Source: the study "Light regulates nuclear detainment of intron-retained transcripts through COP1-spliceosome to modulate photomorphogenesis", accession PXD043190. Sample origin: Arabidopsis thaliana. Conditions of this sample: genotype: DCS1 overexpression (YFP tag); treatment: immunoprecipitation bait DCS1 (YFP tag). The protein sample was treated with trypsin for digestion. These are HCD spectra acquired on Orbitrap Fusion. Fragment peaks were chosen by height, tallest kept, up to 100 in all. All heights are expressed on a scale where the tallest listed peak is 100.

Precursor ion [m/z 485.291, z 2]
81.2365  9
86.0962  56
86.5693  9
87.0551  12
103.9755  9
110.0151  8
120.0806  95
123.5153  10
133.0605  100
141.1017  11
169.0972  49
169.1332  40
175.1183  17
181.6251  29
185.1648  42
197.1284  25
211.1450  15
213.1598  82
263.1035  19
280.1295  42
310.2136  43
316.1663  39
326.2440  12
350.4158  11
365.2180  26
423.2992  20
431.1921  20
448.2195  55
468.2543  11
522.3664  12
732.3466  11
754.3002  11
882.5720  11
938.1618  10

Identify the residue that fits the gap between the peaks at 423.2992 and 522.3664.
Measured gap 99.0672 versus residue mass 99.0684: a match to valine (V).

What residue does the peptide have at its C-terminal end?
N, asparagine.

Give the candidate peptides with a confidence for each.
IVLPVPAFN 99%

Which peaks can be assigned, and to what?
{"133.0605": "y1", "120.0806": "immonium F", "213.1598": "b2", "86.0962": "immonium L/I", "448.2195": "y4", "169.0972": "internal PA", "310.2136": "internal VLP", "280.1295": "y2", "185.1648": "a2", "169.1332": "internal PV-CO", "316.1663": "internal PAF", "365.2180": "internal PVPA", "197.1284": "internal PV", "431.1921": "y4-NH3", "423.2992": "b4", "263.1035": "y2-NH3", "211.1450": "internal LP", "87.0551": "immonium N", "326.2440": "b3", "522.3664": "b5", "141.1017": "internal PA-CO"}

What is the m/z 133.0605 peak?
It is y1 at m/z 133.0605: the last residue (N), charge 1+.

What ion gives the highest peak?
m/z 133.0605 represents y1, namely the last residue (N), charge 1+.

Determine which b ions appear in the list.
b2, b3, b4 and b5.

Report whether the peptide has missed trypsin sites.
Zero missed sites.